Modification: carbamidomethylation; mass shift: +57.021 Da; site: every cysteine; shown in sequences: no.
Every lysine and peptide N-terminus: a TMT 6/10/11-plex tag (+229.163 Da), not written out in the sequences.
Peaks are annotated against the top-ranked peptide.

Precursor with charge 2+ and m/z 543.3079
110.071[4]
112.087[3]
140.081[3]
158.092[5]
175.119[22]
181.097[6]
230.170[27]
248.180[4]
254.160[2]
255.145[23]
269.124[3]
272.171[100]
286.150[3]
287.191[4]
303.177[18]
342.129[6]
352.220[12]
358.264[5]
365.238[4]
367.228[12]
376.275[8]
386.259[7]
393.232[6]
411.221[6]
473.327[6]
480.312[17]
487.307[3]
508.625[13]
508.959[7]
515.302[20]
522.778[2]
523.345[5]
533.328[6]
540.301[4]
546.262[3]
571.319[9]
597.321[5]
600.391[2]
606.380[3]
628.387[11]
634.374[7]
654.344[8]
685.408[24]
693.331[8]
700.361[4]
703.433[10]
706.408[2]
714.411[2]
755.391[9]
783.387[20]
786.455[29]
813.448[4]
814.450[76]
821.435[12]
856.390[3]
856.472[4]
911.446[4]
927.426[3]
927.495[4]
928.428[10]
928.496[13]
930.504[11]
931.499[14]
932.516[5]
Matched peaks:
m/z 175.119: y1 +R
m/z 272.171: y2 +P
m/z 571.319: y5 +LGE
m/z 700.361: y6 +E
m/z 287.191: b1 +G
m/z 386.259: b2 +V
m/z 515.302: b3 +E
m/z 628.387: b4 +L
m/z 685.408: b5 +G
m/z 814.450: b6 +E
m/z 158.092: y1-NH3
m/z 254.160: y2-H2O
m/z 255.145: y2-NH3
m/z 358.264: a2
m/z 487.307: a3
m/z 600.391: a4
m/z 786.455: a6
m/z 112.087: imm. R-NH3
m/z 230.170: whole tag
Proposed sequence: GVELGEPR (high, 99%)
Mods: only the fixed ones; Formula: C44[13C]4H81N12[15N]O15; Precursor error: -6.2 ppm; Bonds covered: 7 of 7; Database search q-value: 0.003; Precursor neutral mass: 1084.601 Da; Peptide ends: one end was not made by the enzyme

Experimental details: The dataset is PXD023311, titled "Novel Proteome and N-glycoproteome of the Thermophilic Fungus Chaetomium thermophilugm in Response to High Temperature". The sample comes from Thermochaetoides thermophila. The digesting enzyme was trypsin. Instrument: Q Exactive Plus; fragmentation: HCD.